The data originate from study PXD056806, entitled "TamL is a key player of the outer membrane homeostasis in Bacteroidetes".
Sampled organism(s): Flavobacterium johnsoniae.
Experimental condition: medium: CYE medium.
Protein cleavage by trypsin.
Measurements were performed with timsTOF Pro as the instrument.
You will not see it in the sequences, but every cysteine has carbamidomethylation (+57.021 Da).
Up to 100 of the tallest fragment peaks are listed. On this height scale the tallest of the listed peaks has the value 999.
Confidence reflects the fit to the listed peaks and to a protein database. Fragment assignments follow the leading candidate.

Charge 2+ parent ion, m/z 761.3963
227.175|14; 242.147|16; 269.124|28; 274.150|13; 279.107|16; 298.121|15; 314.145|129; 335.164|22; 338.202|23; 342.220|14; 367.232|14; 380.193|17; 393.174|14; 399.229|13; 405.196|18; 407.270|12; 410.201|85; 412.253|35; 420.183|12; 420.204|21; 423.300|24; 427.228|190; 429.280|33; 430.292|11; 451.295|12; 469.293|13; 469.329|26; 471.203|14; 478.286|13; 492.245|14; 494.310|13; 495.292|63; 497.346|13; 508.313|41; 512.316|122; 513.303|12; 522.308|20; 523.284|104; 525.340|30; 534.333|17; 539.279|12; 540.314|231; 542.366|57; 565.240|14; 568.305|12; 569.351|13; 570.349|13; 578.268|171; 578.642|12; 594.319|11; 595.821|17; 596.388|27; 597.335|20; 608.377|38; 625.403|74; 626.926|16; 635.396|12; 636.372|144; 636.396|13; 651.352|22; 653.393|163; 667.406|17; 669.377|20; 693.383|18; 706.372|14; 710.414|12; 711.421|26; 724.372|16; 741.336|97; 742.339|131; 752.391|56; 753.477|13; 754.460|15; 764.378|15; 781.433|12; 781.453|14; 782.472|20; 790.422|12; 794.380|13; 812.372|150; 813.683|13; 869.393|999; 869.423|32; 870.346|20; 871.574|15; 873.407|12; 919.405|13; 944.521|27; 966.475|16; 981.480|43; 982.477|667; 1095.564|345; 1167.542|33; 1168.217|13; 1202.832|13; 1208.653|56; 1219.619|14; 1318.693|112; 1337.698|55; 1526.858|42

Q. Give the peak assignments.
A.
m/z 227.18: int LL
m/z 314.15: b3
m/z 393.17: int AYSA
m/z 410.20: b4-NH3
m/z 420.20: y3
m/z 427.23: b4
m/z 512.32: a5
m/z 522.31: b5-H2O
m/z 523.28: b5-NH3
m/z 539.28: y10-H2O^2
m/z 540.31: b5
m/z 578.27: y5
m/z 595.82: y11-H2O^2
m/z 625.40: a6
m/z 635.40: b6-H2O
m/z 636.37: b6-NH3
m/z 653.39: b6
m/z 693.38: b7-NH3
m/z 710.41: b7
m/z 724.37: y13-NH3^2
m/z 741.34: y6
m/z 752.39: p-H2O^2
m/z 781.45: b8
m/z 812.37: y7
m/z 869.39: y8
m/z 944.52: b9
m/z 982.48: y9
m/z 1095.56: y10
m/z 1208.65: y11
m/z 1318.69: y12-H2O

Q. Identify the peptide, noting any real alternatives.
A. GQQLLLGAYSAMNR (99%)

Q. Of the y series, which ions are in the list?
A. y3, y5, y6, y7, y8, y9, y10 and y11.

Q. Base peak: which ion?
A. m/z 869.393 is assigned as y8, that is, the last 8 residues (GAYSAMNR), charge 1+.

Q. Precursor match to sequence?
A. Calc. m/z 761.3957, error +0.7 ppm.

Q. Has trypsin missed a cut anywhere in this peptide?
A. No site was missed.